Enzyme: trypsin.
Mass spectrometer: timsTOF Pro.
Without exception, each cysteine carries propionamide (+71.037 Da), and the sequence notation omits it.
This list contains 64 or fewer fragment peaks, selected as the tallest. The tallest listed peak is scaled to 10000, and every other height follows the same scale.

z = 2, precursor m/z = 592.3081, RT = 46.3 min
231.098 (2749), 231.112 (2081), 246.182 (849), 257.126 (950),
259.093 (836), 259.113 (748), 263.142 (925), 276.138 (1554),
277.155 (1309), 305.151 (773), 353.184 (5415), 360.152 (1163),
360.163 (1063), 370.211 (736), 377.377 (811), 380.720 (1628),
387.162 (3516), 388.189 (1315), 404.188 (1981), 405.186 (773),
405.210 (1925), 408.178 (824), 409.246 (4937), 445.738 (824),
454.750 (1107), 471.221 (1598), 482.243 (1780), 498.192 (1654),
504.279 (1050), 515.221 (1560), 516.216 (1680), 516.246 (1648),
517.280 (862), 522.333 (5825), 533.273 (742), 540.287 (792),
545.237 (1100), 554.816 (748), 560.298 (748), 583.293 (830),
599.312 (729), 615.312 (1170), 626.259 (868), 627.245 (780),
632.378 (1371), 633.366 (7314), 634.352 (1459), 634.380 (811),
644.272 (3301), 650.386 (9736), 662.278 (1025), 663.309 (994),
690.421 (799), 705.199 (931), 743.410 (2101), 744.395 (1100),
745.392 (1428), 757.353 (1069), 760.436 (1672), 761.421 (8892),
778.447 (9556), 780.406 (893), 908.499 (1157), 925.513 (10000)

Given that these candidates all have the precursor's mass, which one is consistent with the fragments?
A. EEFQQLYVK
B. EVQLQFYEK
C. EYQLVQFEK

Option A, EEFQQLYVK. Per candidate, the matched b and y ions number 8 for A, 1 for B and 0 for C.

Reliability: high
Peak annotations: 231.10 -> a(2), 246.18 -> y(2), 257.13 -> QQ internal, 259.09 -> b(2), 277.16 -> LY internal, 370.21 -> QQL internal, 409.25 -> y(3), 454.75 -> y(7)-NH3^2, 504.28 -> QLYV internal, 517.28 -> FQQL internal, 522.33 -> y(4), 533.27 -> QQLY internal, 583.29 -> precursor-H2O^2, 633.37 -> y(5)-NH3, 644.27 -> b(5)-H2O, 650.39 -> y(5), 662.28 -> b(5), 757.35 -> b(6)-H2O, 761.42 -> y(6)-NH3, 778.45 -> y(6), 925.51 -> y(7)